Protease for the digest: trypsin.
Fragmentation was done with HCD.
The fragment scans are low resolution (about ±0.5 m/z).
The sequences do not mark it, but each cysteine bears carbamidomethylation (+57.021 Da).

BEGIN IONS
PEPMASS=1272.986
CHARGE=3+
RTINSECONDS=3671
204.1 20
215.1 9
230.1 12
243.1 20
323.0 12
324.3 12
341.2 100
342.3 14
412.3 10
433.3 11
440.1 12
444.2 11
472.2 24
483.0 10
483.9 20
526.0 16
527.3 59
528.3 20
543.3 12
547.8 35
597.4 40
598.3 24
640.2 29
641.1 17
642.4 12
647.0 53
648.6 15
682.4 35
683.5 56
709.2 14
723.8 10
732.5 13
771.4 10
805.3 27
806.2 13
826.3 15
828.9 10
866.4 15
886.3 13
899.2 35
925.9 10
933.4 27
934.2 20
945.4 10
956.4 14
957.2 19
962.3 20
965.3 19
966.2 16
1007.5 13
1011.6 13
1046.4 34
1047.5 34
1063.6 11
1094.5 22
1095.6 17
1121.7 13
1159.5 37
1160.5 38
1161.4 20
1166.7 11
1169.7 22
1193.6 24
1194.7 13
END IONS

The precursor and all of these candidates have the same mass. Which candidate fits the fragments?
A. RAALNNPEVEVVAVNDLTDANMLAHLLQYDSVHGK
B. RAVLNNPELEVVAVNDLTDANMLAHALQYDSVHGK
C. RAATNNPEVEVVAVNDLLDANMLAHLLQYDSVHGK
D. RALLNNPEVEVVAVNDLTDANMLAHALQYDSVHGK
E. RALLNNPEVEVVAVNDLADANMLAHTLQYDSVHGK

A fits best. Matched b and y ions stand at 27 for A, 9 for B, 14 for C, 10 for D and 10 for E.

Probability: 99%
Ion assignments: 204.1 y2, 341.2 y3, 440.1 y4, 527.3 y5, 642.4 y6, 805.3 y7, 933.4 y8, 1046.4 y9, 1159.5 y10, 899.2 y16²⁺, 956.4 y17²⁺, 1007.5 y18²⁺, 1063.6 y19²⁺, 412.3 b4, 866.4 b8, 1094.5 b10, 547.8 b10²⁺, 1193.6 b11, 597.4 b11²⁺, 647.0 b12²⁺, 682.4 b13²⁺, 1160.5 b22-H2O²⁺ or b22-NH3²⁺, 528.3 y5 M+1, 806.2 y7 M+1, 1095.6 b10 M+1, 1194.7 b11 M+1